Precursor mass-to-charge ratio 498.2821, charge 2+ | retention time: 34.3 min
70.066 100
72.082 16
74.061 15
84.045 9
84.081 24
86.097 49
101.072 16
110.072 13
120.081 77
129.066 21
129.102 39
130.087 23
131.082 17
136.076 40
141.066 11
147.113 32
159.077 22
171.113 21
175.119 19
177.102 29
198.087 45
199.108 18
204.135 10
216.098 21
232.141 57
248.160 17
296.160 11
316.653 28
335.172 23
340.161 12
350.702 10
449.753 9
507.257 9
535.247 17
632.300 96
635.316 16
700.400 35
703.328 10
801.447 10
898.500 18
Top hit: PPTPNQITK
Confidence in the match: 0.99
Modified residues: none
Chemical formula: C44H74N12O14
Error: +4.9 ppm
Protein match: Probable NADH dehydrogenase [ubiquinone] iron-sulfur protein 6, mitochondrial (nduf-6, Q19724)
Taxon: Caenorhabditis elegans
Observed mass: 994.550 Da
Order taken from the database: P4-N5
Peak assignments:
- 147.113: y1+
- 248.160: y2+
- 700.400: y6+
- 350.702: y6++
- 801.447: y7+
- 898.500: y8+
- 449.753: y8++
- 296.160: b3+
- 507.257: b5+
- 635.316: b6+
- 129.102: y1-H2O+
- 130.087: y1-NH3+
- 177.102: b2-H2O+
- 340.161: PNQ internal
- 70.066: imm. P
- 74.061: imm. T
- 84.045: imm. Q-NH3
- 84.081: imm. K-NH3
- 86.097: imm. L/I
- 101.072: imm. Q

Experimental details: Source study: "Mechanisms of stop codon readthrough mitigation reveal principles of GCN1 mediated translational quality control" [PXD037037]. Organisms in this study: Caenorhabditis elegans and Homo sapiens. Proteins were proteolysed with trypsin. Peptides were fragmented with HCD and the spectra were recorded on Q Exactive HF.